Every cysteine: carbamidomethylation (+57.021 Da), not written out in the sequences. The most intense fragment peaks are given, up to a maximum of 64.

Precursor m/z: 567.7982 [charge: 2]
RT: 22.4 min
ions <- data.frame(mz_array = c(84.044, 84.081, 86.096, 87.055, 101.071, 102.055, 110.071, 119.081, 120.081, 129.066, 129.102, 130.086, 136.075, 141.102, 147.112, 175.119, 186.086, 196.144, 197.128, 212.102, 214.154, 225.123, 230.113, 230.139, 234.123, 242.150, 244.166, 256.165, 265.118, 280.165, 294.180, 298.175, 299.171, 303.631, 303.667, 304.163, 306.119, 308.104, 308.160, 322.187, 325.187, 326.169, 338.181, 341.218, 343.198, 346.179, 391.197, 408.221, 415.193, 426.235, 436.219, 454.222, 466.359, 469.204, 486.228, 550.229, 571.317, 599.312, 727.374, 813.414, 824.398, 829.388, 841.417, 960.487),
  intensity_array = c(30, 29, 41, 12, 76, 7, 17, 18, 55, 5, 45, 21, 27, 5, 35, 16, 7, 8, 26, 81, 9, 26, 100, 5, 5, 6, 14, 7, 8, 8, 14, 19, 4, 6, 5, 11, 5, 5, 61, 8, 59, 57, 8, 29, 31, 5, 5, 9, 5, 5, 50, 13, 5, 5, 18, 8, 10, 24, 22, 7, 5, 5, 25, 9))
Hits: {"REEAIQNFK": "99%"}
Elemental formula: C49H79N15O16 | Intensity explained: 42% | Bond coverage: 6 of 8 | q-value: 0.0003 | Source protein: Transcription elongation regulator 1 (TCERG1, O14776) | Organism: Homo sapiens | Residues whose order the peaks leave open: R1-E3
Fragment annotation: y1 147.112, y2 294.180, y3 408.221, y5++ 325.187, b3 415.193, b4 486.228, b5 599.312, b6 727.374, b7 841.417, y1-H2O 129.102, y1-NH3 130.086, y3-NH3 391.197, b4-NH3 469.204, a5 571.317, a7 813.414, immonium E-H2O 84.044, immonium K-NH3 84.081, immonium L/I 86.096, immonium N 87.055, immonium Q 101.071, immonium E 102.055, immonium F 120.081

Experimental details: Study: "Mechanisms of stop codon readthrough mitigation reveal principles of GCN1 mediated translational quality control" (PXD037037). The study covers Caenorhabditis elegans and Homo sapiens. The proteins had been digested by trypsin. The mass spectrometer used was Q Exactive HF, with HCD as the fragmentation method.